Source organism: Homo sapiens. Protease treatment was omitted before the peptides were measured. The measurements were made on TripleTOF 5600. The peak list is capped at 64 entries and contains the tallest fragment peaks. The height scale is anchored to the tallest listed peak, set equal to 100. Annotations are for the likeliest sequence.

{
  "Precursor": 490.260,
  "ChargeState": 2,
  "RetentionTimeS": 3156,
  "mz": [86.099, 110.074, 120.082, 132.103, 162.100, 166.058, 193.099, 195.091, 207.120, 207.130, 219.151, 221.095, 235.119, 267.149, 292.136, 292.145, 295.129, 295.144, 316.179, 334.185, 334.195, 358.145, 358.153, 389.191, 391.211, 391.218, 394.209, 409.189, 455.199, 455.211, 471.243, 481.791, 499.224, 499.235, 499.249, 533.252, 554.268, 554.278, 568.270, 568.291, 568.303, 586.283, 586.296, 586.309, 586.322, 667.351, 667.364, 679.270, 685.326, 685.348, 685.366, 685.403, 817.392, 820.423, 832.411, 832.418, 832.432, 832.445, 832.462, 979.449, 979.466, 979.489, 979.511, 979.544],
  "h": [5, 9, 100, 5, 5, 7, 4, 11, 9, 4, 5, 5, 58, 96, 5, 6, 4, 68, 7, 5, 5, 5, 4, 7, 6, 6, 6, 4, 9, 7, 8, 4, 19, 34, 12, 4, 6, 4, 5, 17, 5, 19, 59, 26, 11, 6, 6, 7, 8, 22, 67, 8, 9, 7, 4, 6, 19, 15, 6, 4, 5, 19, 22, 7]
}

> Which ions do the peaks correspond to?
F immonium 120.082, a2 267.149, b2 295.144, y6 685.366, y5 586.296, internal PH 235.119, b6 685.348, y7 832.432, H immonium 110.074, internal VPHG 391.211, b3 394.209, internal VPH 334.185, y1 132.103, L/I immonium 86.099, internal HGY 358.153

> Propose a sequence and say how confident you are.
FFVPHGYL 0.99

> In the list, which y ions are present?
y1, y5, y6 and y7.

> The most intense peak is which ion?
It is F immonium at m/z 120.082: the immonium ion of phenylalanine.